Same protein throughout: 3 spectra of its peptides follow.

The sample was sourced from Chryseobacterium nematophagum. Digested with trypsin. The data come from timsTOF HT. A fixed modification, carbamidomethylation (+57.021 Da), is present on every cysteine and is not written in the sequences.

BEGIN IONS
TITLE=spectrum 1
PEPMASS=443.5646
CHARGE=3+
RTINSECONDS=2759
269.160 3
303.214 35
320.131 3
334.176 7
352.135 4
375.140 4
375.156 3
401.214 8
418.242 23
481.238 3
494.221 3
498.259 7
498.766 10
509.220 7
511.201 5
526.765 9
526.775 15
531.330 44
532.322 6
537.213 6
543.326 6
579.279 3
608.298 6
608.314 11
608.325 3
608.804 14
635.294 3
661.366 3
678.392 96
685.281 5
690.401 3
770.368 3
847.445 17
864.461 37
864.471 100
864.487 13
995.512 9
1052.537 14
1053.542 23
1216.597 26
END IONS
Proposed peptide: IYGMWFIDKR
How sure: 0.99
Marked peaks: 303.21 y2, 418.24 y3, 531.33 y4, 678.39 y5, 864.47 y6, 995.51 y7, 498.26 y7++, 1052.54 y8, 526.78 y8++, 608.30 y9++, 334.18 b3, 401.21 y3-NH3, 661.37 y5-NH3, 847.45 y6-NH3

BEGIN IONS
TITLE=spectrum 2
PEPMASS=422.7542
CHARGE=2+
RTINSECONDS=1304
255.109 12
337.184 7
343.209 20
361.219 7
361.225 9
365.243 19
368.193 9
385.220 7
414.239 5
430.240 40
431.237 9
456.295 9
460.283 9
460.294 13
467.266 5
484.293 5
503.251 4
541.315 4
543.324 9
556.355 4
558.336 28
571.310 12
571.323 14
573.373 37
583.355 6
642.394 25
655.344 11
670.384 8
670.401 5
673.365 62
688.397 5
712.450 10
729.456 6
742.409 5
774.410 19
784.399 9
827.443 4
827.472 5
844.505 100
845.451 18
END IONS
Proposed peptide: DRLVSVR
How sure: 0.99
Marked peaks: 361.22 y3, 460.28 y4, 573.37 y5, 365.24 y6++, 385.22 b3, 484.29 b4, 571.32 b5, 670.38 b6, 343.21 y3-H2O, 556.36 y5-NH3, 712.45 y6-NH3, 255.11 b2-NH3, 368.19 b3-NH3, 467.27 b4-NH3, 456.30 a4, 543.32 a5, 642.39 a6, 414.24 precursor-NH3++, 844.51 precursor

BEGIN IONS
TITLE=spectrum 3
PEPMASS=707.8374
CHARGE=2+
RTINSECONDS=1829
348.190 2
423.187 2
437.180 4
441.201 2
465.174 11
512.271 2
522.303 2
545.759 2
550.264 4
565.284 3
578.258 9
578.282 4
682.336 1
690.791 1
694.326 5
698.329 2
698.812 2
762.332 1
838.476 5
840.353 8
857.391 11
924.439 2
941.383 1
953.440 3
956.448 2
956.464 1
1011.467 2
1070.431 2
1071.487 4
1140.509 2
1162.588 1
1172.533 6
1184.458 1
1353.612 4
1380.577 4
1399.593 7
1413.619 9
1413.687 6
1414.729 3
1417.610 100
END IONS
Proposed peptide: ELTDVYETTTDK
How sure: 0.99
Marked peaks: 565.28 y5, 694.33 y6, 857.39 y7, 956.46 y8, 1071.49 y9, 1172.53 y10, 578.26 y10-NH3++, 441.20 b4-H2O
Likely also present: FEESNQCFTVR, charge 2, m/z 708.81; its peaks: 522.30 y4, 682.34 y5, 924.44 y7, 1011.47 y8, 1140.51 y9

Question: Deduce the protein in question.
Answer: Gliding motility protein GldN (gldN, A0A3M7LAE5).

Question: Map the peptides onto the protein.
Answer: DRLVSVR (132-138), ELTDVYETTTDK (160-171), IYGMWFIDKR (177-186).

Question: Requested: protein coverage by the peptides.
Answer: The coverage comes to 29 of 312 residues, or 9%.